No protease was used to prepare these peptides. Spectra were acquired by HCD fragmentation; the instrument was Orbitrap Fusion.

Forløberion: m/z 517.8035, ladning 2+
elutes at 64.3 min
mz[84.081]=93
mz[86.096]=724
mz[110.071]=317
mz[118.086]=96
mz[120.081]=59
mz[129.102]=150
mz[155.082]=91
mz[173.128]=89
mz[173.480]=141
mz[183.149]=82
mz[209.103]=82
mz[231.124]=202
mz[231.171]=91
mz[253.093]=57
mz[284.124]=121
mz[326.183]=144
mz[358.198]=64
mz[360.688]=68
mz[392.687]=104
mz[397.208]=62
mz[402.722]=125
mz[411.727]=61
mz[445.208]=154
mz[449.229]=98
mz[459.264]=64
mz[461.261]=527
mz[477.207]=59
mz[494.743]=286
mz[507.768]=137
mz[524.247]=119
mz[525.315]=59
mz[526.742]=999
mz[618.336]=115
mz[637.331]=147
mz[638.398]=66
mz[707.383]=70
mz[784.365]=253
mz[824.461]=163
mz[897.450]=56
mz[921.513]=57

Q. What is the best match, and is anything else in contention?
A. LPGELAKHAV
Confidence: near certain, 99%

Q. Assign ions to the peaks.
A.
immonium K-NH3	84.081
immonium L/I	86.096
immonium H	110.071
y1	118.086
a2	183.149
int(PGE)	284.124
y3	326.183
b4	397.208
b9++	459.264
y9++	461.261
y5	525.315
y6	638.398
y8	824.461
y9	921.513

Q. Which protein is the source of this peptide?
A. Histone H2B type 3-B (H2BC26, Q8N257), residues 103 to 112; the same sequence is also encoded elsewhere (other genes: 15).

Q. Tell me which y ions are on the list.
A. y1, y3, y5, y6, y8 and y9.

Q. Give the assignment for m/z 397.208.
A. The peak at m/z 397.208 belongs to b4, i.e. the first 4 residues (LPGE), charge 1+.

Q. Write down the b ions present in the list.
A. b4 and b9.